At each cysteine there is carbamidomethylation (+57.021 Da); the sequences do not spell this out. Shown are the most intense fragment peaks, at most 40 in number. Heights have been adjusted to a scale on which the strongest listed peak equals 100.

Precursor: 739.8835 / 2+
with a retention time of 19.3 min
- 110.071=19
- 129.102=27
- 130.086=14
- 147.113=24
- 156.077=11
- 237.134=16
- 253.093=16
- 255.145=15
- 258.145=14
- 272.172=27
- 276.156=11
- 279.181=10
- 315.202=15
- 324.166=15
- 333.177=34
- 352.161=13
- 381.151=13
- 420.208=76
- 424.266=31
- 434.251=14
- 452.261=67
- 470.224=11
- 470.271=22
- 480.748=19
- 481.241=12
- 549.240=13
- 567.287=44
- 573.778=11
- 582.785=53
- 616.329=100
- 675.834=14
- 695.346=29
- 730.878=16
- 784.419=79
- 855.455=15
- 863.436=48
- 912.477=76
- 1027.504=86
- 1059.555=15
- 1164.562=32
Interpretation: KSVHN[+0.9840]GAPAPVSGEK (secure)
Modifications: deamidation on N5
Elemental formula: C63H103N19O22
Mass error: -0.0 ppm
Intensity explained: 91%
Cleavages seen: 12 of 14
Taxon: Homo sapiens
Measured neutral mass: 1477.752 Da
Peak annotations: 147.11: y1, 276.16: y2, 333.18: y3, 420.21: y4, 616.33: y6, 784.42: y8, 855.46: y9, 912.48: y10, 1027.50: y11, 1164.56: y12, 582.79: y12^2+, 675.83: y14^2+, 315.20: b3, 452.26: b4, 567.29: b5, 695.35: b7, 863.44: b9, 480.75: b10^2+, 1059.56: b11, 129.10: y1-H2O, 130.09: y1-NH3, 258.15: y2-H2O, 573.78: y12-H2O^2+, 434.25: b4-H2O, 424.27: a4, 730.88: p-H2O^2+, 237.13: int(VH), 253.09: int(HN[+0.9840]), 324.17: int(SVH), 352.16: int(VHN[+0.9840]), 381.15: int(HN[+0.9840]GA), 470.22: int(PVSGE), 110.07: imm(H)

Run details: The analysed material came from Homo sapiens. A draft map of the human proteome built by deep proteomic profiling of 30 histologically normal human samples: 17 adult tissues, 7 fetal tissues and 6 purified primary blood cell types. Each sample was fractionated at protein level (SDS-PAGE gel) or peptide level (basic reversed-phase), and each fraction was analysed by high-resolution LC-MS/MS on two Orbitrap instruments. Sample details: clinical group: histologically normal; time: adult; material: gallbladder; extract: basic reversed-phase peptide fractionation; method: basic reversed-phase fractionation, LTQ Orbitrap Elite; fraction: 12. Spectra were acquired by HCD fragmentation.